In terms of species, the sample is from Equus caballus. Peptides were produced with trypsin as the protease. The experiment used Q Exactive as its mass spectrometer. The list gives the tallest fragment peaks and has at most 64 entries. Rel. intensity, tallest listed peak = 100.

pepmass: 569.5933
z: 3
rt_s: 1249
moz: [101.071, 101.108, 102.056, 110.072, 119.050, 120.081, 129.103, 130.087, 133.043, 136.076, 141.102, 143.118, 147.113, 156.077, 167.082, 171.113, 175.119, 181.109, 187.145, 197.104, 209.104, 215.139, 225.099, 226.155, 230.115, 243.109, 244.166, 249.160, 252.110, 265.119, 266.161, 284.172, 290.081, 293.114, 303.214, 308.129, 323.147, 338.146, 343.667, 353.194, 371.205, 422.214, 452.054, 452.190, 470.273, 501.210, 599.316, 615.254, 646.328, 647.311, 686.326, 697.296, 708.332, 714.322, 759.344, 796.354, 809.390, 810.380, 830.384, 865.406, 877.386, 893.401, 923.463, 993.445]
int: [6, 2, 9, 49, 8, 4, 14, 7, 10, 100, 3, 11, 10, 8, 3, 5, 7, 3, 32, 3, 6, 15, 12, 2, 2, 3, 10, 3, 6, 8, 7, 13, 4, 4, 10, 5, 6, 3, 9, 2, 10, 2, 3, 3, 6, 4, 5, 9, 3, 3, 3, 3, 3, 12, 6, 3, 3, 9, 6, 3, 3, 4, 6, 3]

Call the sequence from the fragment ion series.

Converting the precursor at m/z 569.5933 (3+) to neutral mass gives 1705.758 Da.

From the C-terminus, the y series, with water plus one proton (19.018) as its origin:
y1 147.113: +128.095 = K
y2 284.172: +137.059 = H
y3 371.205: +87.033 = S
y4 470.273: +99.068 = V
y5 599.316: +129.043 = E
y6 759.344: +160.028 = C(+57.02)
y7 830.384: +71.040 = A
y8 993.445: +163.061 = Y
Intact peptide (MH+) less the final y ion: 713.32 = an unassigned stretch

b series, read from the N-terminus, beginning at a proton (1.007):
b2 293.114: +292.107 = tentatively E + Y, order unknown
b4 501.210: +208.096 = tentatively A + H, order unknown
b5 615.254: +114.044 = N
b6 714.322: +99.068 = V
b7 877.386: +163.064 = Y

Reading, N- to C-terminus: {292.107}{208.096}NVYAC(cam)EVSHK (unresolved stretches are given as masses).

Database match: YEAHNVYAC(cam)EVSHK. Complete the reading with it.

292.107 Da is YE, whose residues add up to 292.106.
208.096 Da is AH, whose residues add up to 208.096.
Calculated mass 1705.752 Da; observed 1705.758 Da.

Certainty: 0.99
Peaks accounted for:
- 147.113: y_1 +K
- 284.172: y_2 +H
- 371.205: y_3 +S
- 470.273: y_4 +V
- 599.316: y_5 +E
- 759.344: y_6 +C(cam)
- 830.384: y_7 +A
- 993.445: y_8 +Y
- 293.114: b_2 +YE
- 501.210: b_4 +AH
- 615.254: b_5 +N
- 308.129: b_5 2+
- 714.322: b_6 +V
- 877.386: b_7 +Y
- 129.103: y_1-H2O
- 130.087: y_1-NH3
- 266.161: y_2-H2O
- 353.194: y_3-H2O
- 697.296: b_6-NH3
- 265.119: a_2
- 686.326: a_6
- 181.109: internal AH-CO
- 197.104: internal SH-CO
- 209.104: internal AH
- 225.099: internal SH
- 252.110: internal HN
- 290.081: internal C(cam)E
- 323.147: internal AHN
- 338.146: internal EAH
- 422.214: internal AHNV
- 452.190: internal EAHN
- 101.108: imm. K
- 102.056: imm. E
- 110.072: imm. H
- 133.043: imm. C(cam)
- 136.076: imm. Y